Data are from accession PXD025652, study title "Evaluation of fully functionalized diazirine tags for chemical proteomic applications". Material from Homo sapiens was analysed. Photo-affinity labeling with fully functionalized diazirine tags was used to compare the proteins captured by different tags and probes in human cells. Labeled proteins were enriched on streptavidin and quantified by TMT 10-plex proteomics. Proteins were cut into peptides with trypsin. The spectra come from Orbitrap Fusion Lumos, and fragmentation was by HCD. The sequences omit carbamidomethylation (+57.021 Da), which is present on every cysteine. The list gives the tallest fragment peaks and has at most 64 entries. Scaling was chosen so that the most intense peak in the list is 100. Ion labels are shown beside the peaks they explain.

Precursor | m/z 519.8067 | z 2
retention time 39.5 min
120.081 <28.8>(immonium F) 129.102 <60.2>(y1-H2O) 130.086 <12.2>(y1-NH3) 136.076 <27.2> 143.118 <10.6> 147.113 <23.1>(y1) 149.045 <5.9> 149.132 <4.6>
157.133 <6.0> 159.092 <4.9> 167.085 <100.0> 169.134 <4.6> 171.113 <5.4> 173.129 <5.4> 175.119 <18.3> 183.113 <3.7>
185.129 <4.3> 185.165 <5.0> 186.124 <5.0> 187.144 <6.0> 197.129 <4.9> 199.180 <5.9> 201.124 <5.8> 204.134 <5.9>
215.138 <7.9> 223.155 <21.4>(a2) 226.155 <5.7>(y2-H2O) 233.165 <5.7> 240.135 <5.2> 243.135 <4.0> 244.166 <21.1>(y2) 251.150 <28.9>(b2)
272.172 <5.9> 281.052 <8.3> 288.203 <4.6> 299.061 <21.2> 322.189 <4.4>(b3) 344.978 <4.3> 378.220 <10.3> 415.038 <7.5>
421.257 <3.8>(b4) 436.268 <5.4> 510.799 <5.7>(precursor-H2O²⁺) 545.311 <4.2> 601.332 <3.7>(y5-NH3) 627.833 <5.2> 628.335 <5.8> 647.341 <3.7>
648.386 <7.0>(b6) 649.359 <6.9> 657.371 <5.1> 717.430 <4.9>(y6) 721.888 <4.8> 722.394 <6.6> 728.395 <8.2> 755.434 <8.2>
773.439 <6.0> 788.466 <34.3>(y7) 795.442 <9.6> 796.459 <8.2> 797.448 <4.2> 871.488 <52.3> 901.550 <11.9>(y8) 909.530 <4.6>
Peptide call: HLAVLNFPK, probability 0.99
Modifications: none
Formula: C50H79N13O11
Calculated monoisotopic mass: 1037.6022 Da
Precursor mass error: -3.2 ppm
Matched intensity: 37%
Source protein: Origin recognition complex subunit 5 (ORC5, O43913)
Position in protein: 227-235
Protein's organism: Homo sapiens
Stretches of unproven order: L5-N6